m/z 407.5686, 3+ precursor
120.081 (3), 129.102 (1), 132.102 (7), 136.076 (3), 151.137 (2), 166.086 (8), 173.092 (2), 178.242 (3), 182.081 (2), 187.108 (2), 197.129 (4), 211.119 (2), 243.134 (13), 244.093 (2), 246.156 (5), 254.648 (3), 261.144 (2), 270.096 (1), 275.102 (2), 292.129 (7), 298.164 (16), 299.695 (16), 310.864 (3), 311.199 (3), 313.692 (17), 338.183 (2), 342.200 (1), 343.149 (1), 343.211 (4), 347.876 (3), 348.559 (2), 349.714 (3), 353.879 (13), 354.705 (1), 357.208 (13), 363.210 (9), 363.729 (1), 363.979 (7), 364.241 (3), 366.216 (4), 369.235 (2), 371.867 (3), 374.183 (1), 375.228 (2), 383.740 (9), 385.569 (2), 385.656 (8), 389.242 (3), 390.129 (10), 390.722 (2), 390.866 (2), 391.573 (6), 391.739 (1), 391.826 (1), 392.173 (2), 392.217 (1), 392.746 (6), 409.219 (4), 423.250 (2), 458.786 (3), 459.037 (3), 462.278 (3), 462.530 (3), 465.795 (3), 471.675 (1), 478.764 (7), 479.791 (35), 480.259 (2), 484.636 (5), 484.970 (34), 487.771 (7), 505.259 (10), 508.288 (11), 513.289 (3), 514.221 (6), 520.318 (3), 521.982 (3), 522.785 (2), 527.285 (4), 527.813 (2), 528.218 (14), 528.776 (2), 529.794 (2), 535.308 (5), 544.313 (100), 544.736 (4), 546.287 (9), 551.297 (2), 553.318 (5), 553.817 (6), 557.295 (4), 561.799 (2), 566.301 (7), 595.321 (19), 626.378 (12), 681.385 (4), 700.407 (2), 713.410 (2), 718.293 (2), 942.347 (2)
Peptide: GRLWISVARY (very high, 99%)
Bond coverage: 6 of 9
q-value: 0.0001
From protein: 116 kDa U5 small nuclear ribonucleoprotein component (EFTUD2, Q15029)
Position in protein: 528-537
Measured neutral mass: 1219.684 Da
Order not fixed by the main ion series: G1-W4
Assigned peaks:
136.076,Y immonium
182.081,y1
254.648,y4^2
298.164,y5^2
313.692,b5^2
338.183,y2
354.705,y6^2
357.208,b6^2
409.219,y3
508.288,y4
513.289,b4
595.321,y5
626.378,b5
713.410,b6

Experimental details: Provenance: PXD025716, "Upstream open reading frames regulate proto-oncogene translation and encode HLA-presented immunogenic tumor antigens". Sample organism: Homo sapiens. Sample conditions: material: CD34-enriched hematopoietic progenitor cells from mobilized blood; clinical group: benign (no hematological malignancy); extract: HLA class I peptides (W6/32 immunoaffinity); method: nano-LC-MS/MS, Orbitrap Fusion Lumos, CID, positive. Enzyme field: none; sample not digested. Fragmentation method: CID.